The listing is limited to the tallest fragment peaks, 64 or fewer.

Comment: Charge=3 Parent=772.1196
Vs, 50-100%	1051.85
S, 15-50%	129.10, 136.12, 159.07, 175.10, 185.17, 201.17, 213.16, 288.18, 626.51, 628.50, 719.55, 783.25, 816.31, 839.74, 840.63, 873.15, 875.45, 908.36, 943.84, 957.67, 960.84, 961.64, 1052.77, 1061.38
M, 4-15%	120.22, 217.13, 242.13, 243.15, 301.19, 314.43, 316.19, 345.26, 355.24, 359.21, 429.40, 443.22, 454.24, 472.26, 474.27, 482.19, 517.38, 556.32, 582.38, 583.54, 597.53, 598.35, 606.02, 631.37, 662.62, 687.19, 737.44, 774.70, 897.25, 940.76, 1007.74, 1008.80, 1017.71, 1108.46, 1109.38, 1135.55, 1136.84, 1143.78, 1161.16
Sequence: VLSEAAISASLEKFEIPLKIR 99%
Formula: C106H180N26O31; Mass error: +2.7 ppm; Intensity explained: 40%; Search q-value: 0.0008; Protein match: Fatty acid CoA ligase Acsl3 (Acsl3, Q9CZW4); Residues: 661-681; Species: Mus musculus; Measured neutral mass: 2313.337 Da
Annotation: y1 at 175.10, y2 at 288.18, y5 at 626.51, y9 at 1143.78, y12 2+ at 737.44, y14 2+ at 816.31, y15 3+ at 582.38, y16 2+ at 908.36, y16 3+ at 606.02, y17 2+ at 943.84, y19 2+ at 1051.85, y20 2+ at 1108.46, b2 at 213.16, b4 at 429.40, b5-H2O at 482.19, a2 at 185.17, a5 at 472.26, Imm-F at 120.22

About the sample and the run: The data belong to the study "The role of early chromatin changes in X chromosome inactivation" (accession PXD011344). Species of origin: Mus musculus. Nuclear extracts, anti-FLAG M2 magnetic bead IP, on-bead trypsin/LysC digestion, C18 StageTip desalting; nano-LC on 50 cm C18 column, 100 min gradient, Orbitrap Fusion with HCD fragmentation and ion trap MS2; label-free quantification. Experimental condition: strain: TX1072 female embryonic stem cell line or derived clone; material: embryonic stem cell nuclear extract; extract: anti-FLAG immunoprecipitation, on-bead digest. Protease used: trypsin. Run on Orbitrap Fusion, fragmented with HCD. The fragment scans are low resolution (about ±0.5 m/z).